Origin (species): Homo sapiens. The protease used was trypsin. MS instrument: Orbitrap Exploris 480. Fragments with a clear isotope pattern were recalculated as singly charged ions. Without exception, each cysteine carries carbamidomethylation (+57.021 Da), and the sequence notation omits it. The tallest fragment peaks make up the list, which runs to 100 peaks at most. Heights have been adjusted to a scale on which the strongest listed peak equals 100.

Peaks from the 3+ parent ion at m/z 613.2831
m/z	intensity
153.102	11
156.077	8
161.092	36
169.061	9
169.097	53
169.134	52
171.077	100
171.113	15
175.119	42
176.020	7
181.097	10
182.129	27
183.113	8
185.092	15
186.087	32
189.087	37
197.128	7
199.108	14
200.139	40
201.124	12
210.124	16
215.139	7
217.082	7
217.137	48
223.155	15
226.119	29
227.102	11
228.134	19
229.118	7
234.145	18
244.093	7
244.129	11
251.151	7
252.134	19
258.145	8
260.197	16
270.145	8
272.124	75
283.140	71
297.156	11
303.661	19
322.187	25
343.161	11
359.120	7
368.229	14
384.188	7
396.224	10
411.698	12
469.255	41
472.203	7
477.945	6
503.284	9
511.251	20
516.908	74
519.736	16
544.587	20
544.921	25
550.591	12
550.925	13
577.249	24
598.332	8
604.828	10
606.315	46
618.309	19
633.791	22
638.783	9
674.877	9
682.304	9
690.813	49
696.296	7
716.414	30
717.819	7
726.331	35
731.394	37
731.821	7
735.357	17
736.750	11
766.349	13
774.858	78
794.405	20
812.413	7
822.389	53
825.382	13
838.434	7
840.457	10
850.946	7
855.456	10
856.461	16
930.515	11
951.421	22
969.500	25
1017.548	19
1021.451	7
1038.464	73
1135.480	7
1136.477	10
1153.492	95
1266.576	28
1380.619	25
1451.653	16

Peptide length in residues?
Residue count: 16.

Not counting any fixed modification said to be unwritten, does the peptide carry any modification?
No modifications to list.

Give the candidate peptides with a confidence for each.
STTPANLDSESEHFFR
Confidence: 99%

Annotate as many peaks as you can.
b2-18 at 171.077, y9 at 1153.492, y13^2 at 774.858, b3-18 at 272.124, y13^3 at 516.908, y8 at 1038.464, int PAN at 283.140, int PA at 169.097, y6 at 822.389, y11^2 at 690.813, y4 at 606.315, y1 at 175.119, y3 at 469.255, int NL-28 at 200.139, b2 at 189.087, a2 at 161.092, y12^2 at 726.331, int AN at 186.087, y10 at 1266.576, y11 at 1380.619, y2 at 322.187, y9^2 at 577.249, y10^2 at 633.791, int PANLD at 511.251, int TPA-18 at 252.134, int NL at 228.134, y4^2 at 303.661, y5 at 735.357, y8^2 at 519.736, y12 at 1451.653, int TP-28 at 171.113, int TP at 199.108, y14^3 13C at 550.925, y14^2 at 825.382, y13-17^2 at 766.349, int LD-28 at 201.124, y6^2 at 411.698, y14^3 at 550.591, int NLD at 343.161, int PANL at 396.224, int TP-18 at 181.097, y11-17^2 at 682.304, int TPA at 270.145, int LD at 229.118, int SE at 217.082, y9-18 at 1135.480, int TPAN at 384.188, y12-17^2 at 717.819